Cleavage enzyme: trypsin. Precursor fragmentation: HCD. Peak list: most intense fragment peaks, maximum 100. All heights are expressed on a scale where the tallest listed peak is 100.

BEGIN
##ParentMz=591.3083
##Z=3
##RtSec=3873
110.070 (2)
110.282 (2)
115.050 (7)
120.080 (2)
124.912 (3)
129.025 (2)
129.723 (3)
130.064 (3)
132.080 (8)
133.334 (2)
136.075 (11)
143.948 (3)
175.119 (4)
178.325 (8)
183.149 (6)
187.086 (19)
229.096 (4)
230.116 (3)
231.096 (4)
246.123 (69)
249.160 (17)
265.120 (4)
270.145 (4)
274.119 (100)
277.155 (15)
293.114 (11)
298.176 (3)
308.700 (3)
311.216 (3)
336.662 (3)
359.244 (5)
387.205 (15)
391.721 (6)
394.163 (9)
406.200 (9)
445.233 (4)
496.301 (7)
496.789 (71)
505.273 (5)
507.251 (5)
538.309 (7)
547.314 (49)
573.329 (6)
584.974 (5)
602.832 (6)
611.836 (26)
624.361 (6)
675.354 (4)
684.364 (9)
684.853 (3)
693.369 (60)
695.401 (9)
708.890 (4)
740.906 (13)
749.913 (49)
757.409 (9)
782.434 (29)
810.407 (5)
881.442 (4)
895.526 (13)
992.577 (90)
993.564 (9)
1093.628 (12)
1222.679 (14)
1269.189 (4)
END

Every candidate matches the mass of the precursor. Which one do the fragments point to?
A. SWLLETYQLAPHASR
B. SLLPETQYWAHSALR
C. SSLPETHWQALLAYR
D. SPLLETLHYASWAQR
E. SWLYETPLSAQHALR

E, sequence SWLYETPLSAQHALR. Matched b and y ions by option: 5 for A, 2 for B, 1 for C, 3 for D and 17 for E.

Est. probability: 99%
Fragment assignments: [(110.07, "imm(H)"), (136.08, "imm(Y)"), (175.12, "y1"), (246.12, "a2"), (249.16, "LY-CO internal"), (265.12, "YE-CO internal"), (274.12, "b2"), (277.16, "LY internal"), (293.11, "YE internal"), (359.24, "y3"), (387.21, "b3"), (391.72, "y7 2+"), (394.16, "YET internal"), (406.20, "LYE internal"), (496.30, "y4"), (496.79, "y9 2+"), (507.25, "LYET internal"), (538.31, "y10-H2O 2+"), (547.31, "y10 2+"), (602.83, "y11-H2O 2+"), (611.84, "y11 2+"), (624.36, "y5"), (684.36, "y12-H2O 2+"), (684.85, "y12-NH3 2+"), (693.37, "y12 2+"), (695.40, "y6"), (740.91, "y13-H2O 2+"), (749.91, "y13 2+"), (782.43, "y7"), (895.53, "y8"), (992.58, "y9"), (1093.63, "y10"), (1222.68, "y11")]